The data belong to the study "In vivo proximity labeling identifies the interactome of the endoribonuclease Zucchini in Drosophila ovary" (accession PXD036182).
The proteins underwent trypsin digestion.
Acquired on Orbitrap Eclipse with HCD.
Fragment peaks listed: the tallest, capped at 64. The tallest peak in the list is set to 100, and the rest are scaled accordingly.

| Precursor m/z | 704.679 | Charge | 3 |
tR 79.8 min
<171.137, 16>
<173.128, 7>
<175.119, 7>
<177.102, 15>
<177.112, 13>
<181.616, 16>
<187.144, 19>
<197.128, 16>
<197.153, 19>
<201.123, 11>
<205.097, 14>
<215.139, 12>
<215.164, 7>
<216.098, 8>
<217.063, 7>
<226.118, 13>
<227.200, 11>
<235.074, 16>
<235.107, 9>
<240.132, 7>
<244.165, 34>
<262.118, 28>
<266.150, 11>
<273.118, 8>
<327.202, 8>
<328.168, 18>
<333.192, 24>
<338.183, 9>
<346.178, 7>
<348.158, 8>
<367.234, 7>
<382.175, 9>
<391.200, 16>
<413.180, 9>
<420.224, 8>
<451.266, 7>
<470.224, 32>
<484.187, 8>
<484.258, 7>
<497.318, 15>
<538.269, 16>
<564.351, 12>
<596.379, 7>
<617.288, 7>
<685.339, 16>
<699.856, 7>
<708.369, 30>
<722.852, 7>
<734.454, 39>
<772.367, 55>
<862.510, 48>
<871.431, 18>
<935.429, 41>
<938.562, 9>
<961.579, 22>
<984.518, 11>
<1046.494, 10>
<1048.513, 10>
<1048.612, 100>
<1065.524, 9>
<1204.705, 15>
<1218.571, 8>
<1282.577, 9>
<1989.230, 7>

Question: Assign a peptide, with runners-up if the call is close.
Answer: ITMLSQGVSM(+15.99)LYSFFM(+15.99)PK - 99%

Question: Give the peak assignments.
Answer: 244.17 y2, 391.20 y3, 538.27 y4, 685.34 y5, 772.37 y6, 935.43 y7, 1048.51 y8, 1282.58 y10, 215.14 b2, 346.18 b3, 327.20 y3-CH4SO, 708.37 y6-CH4SO, 871.43 y7-CH4SO, 984.52 y8-CH4SO, 197.13 b2-H2O, 328.17 b3-H2O, 1046.49 b10-H2O, 187.14 a2, 273.12 int. SQG, 348.16 int. SM(+15.99)L, 382.18 int. SFF
Probable second peptide in the scan: GFGVSVQGIIIYR (2+), giving 175.12 y1, 205.10 b2, 262.12 b3, 338.18 y2, 451.27 y3, 564.35 y4, 734.45 y6, 862.51 y7, 961.58 y8, 1048.61 y9, 1204.71 y11